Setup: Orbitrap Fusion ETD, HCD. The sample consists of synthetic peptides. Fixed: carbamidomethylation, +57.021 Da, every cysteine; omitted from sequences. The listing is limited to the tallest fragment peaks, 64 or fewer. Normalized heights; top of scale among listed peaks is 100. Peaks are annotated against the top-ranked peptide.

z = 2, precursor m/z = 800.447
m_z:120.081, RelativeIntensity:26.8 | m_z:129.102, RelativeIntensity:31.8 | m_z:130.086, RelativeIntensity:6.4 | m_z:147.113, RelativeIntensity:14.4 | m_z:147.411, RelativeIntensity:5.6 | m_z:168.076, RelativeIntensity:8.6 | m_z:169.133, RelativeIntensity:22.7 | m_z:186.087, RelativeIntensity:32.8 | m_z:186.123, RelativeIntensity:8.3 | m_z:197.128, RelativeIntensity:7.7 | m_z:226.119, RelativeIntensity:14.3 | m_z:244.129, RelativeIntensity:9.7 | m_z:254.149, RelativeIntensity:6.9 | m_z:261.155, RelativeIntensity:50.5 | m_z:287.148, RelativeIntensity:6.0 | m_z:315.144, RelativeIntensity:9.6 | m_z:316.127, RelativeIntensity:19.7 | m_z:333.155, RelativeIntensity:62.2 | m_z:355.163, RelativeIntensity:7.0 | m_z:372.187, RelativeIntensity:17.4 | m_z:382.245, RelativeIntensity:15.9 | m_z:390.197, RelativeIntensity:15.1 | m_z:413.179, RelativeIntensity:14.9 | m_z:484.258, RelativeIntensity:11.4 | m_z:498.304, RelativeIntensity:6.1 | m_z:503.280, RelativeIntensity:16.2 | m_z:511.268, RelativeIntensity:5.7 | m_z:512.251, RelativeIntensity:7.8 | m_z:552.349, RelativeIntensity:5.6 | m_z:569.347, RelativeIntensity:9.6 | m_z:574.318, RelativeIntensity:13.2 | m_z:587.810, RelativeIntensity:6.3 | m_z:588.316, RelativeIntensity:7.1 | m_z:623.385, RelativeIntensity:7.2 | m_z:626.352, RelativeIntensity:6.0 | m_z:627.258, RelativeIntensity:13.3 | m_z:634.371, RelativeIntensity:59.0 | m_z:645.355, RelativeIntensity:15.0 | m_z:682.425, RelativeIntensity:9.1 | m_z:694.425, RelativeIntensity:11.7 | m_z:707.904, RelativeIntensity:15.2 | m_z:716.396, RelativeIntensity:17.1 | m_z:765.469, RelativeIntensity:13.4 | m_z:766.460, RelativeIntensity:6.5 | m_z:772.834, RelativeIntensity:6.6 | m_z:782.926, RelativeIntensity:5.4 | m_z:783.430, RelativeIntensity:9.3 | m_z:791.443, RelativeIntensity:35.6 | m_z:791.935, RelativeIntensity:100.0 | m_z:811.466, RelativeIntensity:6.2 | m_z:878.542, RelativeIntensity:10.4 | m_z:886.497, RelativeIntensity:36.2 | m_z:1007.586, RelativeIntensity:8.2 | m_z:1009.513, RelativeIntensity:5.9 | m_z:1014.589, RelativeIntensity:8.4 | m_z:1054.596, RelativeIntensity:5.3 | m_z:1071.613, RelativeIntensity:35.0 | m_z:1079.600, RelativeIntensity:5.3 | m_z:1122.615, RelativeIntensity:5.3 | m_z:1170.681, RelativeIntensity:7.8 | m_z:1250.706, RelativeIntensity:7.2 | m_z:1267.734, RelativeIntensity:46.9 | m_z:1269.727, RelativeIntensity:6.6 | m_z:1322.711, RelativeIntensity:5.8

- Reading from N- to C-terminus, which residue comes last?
  K, that is, lysine.

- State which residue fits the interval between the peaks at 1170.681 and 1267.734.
  Here the gap is 97.053, a match for proline (P) with its residue mass of 97.053.

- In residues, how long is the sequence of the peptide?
  Peptide length = 16 residues.

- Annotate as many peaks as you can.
  y1 at 147.113 | y2 at 261.155 | y3 at 390.197 | y4 at 503.280 | y5 at 574.318 | y6 at 645.355 | y7 at 716.396 | y9 at 886.497 | y10 at 1014.589 | y11 at 1071.613 | y12 at 1170.681 | y13 at 1267.734 | y13++ at 634.371 | y14++ at 707.904 | b2 at 186.087 | b3 at 333.155 | y1-H2O at 129.102 | y1-NH3 at 130.086 | y2-NH3 at 244.129 | y3-H2O at 372.187 | y8-H2O at 811.466 | y11-NH3 at 1054.596 | y13-NH3 at 1250.706 | b2-H2O at 168.076 | b3-H2O at 315.144 | b3-NH3 at 316.127 | b4-NH3 at 413.179 | b5-H2O at 511.268 | b5-NH3 at 512.251 | b12-H2O at 1079.600 | b14-NH3 at 1322.711 | precursor-H2O++ at 791.443 | precursor-NH3++ at 791.935 | internal PV-CO at 169.133 | internal GK at 186.123 | internal PV at 197.128 | internal PVG at 254.149 | internal PVGK at 382.245 | internal PVGKGL at 552.349 | immonium F at 120.081

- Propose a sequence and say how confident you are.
  * QGFPVGKGLAAALENK	very strong

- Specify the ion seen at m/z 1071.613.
  m/z 1071.613 represents y11, namely the last 11 residues (GKGLAAALENK), charge 1+.

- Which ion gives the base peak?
  The peak at m/z 791.935 is precursor-NH3++: the whole peptide after loss of ammonia.